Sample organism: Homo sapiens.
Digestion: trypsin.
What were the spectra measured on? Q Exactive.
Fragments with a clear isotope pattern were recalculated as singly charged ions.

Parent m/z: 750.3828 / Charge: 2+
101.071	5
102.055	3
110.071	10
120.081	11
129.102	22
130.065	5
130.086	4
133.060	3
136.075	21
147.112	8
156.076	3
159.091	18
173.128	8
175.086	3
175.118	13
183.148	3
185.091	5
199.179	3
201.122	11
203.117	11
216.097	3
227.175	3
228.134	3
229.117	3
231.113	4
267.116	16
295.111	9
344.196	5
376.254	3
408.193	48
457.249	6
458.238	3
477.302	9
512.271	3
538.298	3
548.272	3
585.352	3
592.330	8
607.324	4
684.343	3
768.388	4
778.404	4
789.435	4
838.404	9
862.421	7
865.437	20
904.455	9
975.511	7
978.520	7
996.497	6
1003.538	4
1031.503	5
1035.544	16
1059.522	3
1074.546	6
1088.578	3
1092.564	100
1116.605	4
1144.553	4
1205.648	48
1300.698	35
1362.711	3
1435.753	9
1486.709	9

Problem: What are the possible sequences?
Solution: M(ox)FIGGLSWDTTKK - 0.99

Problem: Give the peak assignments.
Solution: 120.081 [Imm-F] | 129.102 [y1-H2O] | 130.086 [y1-NH3] | 147.112 [y1] | 159.091 [Imm-W] | 173.128 [internal-LS-CO] | 201.122 [internal-LS] | 228.134 [internal-IGG] | 231.113 [b2-CH4SO] | 267.116 [a2] | 295.111 [b2] | 344.196 [b3-CH4SO] | 376.254 [y3] | 408.193 [b3] | 458.238 [b5-CH4SO] | 477.302 [y4] | 592.330 [y5] | 778.404 [y6] | 865.437 [y7] | 978.520 [y8] | 1035.544 [y9] | 1074.546 [y10-H2O] | 1092.564 [y10] | 1205.648 [y11]

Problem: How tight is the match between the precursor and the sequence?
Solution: Theory gives m/z 750.3818; the error is then +1.4 ppm.

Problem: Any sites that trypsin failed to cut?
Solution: After K12; 1 in total.

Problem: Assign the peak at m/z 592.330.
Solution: Identity of m/z 592.330: y5 - the last 5 residues (DTTKK), charge 1+.